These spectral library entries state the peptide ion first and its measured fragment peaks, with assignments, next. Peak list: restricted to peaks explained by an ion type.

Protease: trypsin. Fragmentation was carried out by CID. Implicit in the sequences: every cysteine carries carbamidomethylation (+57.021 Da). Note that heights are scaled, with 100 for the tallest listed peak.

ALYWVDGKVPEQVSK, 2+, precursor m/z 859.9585
70.065	16	imm(P)
136.074	28	imm(Y)
159.090	36	imm(W)
234.144	48	y2
348.192	36	b3
350.150	27	internal YW
461.272	73	y4
534.265	17	b4
633.339	25	b5
687.364	100	y6
748.364	20	b6
786.432	17	y7
851.450	23	precursor-NH3²⁺
1185.649	23	y11
1485.771	21	b13
Reliability: high, 99%

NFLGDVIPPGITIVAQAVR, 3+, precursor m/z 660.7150
70.065	36	imm(P)
86.096	49	imm(L/I)
155.081	11	internal PG
215.138	13	internal IT
234.124	14	a2
252.135	19	internal PPG
262.119	43	b2
268.164	18	internal PGI
272.126	24	internal GDV
274.188	14	y2
365.215	12	internal IPPG
375.201	17	b3
473.278	27	y4
544.324	32	y5
547.251	27	b5
611.368	100	y12²⁺
643.386	69	y6
742.371	25	b7-NH3
759.407	25	b7
857.521	22	y8
1124.670	16	y11
1221.726	19	y12
Reliability: high, 99%

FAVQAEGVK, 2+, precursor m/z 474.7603
72.080	16	imm(V)
120.080	100	imm(F)
129.101	8	y1-H2O
191.119	42	a2
219.114	32	b2
318.180	9	b3
365.704	4	y7²⁺
370.205	6	internal AVQA
392.217	5	y8-H2O²⁺
517.268	4	b5
614.311	5	y6-NH3
631.340	36	y6
730.406	65	y7
801.448	23	y8
Reliability: fairly high, 95%

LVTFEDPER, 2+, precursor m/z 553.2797
72.079	20	imm(V)
86.096	26	imm(L/I)
158.093	11	y1-NH3
175.116	23	y1
185.164	100	a2
213.159	28	b2
221.129	11	internal TF-CO
249.121	33	internal TF
314.205	12	b3
401.214	35	y3
447.205	22	y7²⁺
487.728	6	y8-H2O²⁺
496.738	6	y8²⁺
544.277	26	precursor-H2O²⁺
544.778	29	precursor-H2O²⁺ M+1
627.280	17	y5-H2O
645.277	17	y5
792.354	13	y6
893.394	66	y7
Reliability: high, 99%